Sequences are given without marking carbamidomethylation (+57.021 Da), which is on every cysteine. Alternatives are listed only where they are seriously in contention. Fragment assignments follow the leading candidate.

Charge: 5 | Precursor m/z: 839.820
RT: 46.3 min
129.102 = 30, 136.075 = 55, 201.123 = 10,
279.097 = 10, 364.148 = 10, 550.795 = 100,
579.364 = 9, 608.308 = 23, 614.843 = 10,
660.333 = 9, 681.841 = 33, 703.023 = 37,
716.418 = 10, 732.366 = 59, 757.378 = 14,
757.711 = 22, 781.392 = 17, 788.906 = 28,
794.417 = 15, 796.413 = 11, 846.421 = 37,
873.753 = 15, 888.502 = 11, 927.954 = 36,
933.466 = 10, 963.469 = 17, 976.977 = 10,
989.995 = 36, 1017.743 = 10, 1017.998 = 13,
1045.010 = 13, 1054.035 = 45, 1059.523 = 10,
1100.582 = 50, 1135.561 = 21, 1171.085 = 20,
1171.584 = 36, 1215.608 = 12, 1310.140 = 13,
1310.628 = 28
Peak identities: [(550.80, "y9^2+"), (732.37, "y12^2+"), (136.08, "immonium Y"), (1100.58, "y9"), (1054.04, "b17^2+"), (703.02, "b17^3+"), (846.42, "y14^2+"), (927.95, "y15^2+"), (990.00, "b16^2+"), (1171.58, "b19^2+ isotope"), (681.84, "y11^2+"), (788.91, "y13^2+"), (608.31, "y10^2+"), (757.71, "b18^3+ isotope"), (1135.56, "b18^2+"), (1171.09, "b19^2+"), (963.47, "y16^2+"), (794.42, "b6"), (873.75, "b21^3+"), (757.38, "b18^3+"), (1045.01, "y17^2+"), (1215.61, "y10"), (888.50, "y7"), (716.42, "y5"), (933.47, "b15^2+"), (364.15, "int. TFD"), (279.10, "int. YD"), (579.36, "y4"), (660.33, "b16^3+")]
Top hit: KYWTSKPEPSTREQFLQYAYDITFDPDTAHKYLR (0.90)
PTMs: none | Share of listed intensity explained: 83% | Cleavages seen: 15 of 33 | From protein: Tripartite motif-containing protein 16 (TRIM16, O95361) | Protein positions: 354-387 | Stretches of unproven order: K1-K6, P7-F15, P26-D27, T28-A29, K31-R34

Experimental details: Sample origin: Homo sapiens. Cleavage enzyme: trypsin. The method of fragmentation was HCD.